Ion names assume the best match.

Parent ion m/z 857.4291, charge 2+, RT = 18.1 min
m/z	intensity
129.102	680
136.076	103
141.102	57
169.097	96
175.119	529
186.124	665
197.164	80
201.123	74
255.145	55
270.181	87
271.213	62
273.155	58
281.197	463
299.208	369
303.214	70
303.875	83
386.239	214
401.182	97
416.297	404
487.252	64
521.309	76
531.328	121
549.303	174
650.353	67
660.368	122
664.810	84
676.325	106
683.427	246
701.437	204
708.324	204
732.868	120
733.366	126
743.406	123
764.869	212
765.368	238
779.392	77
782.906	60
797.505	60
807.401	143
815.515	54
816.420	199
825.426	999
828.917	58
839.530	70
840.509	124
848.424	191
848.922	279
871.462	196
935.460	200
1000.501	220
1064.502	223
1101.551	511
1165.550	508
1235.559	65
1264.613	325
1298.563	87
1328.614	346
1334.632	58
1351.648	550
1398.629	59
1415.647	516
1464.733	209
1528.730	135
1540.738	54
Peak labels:
ion	m/z
y1	175.12
y2	303.21
y3	416.30
y4	531.33
y5	660.37
y6	807.40
y7	935.46
y8	1064.50
y9	1165.55
y10	1328.61
y10^2	664.81
y11	1415.65
y11^2	708.32
y12	1528.73
y12^2	764.87
y13^2	828.92
b2	186.12
b3	299.21
b4	386.24
b5	549.30
b6	650.35
b7	779.39
b11	1298.56
y6-CH4SO	743.41
y7-CH4SO	871.46
y8-CH4SO	1000.50
y9-CH4SO	1101.55
y10-CH4SO	1264.61
y11-CH4SO	1351.65
y11-NH3	1398.63
y11-CH4SO^2	676.33
y12-CH4SO	1464.73
y12-CH4SO^2	732.87
b2-NH3	169.10
b3-H2O	281.20
a3	271.21
a5	521.31
parent-CH4SO^2	825.43
parent-H2O^2	848.42
internal-LS	201.12
Imm-Y	136.08
y12-CH4SO^2+i	733.37
y12^2+i	765.37
parent-H2O^2+i	848.92
Sequence: GKLSYTQ[+0.9840]QM[+15.9949]EDLKR
Confidence in the match: almost certain, 99%
PTMs: deamidation on Q7 and oxidation on M9; Elemental formula: C72H120N20O26S; Calculated mass: 1712.8403 Da; Bonds covered: 13 of 13; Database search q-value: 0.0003; Species: Homo sapiens; Order not fixed by the main ion series: none

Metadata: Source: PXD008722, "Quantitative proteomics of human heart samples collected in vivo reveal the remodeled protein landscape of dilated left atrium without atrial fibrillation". Sample source (organism): Homo sapiens. Sample conditions: material: right atrium biopsy; clinical group: mitral valve regurgitation; fraction: 5. The protein sample was treated with trypsin for digestion. Run on Q Exactive, fragmented with HCD.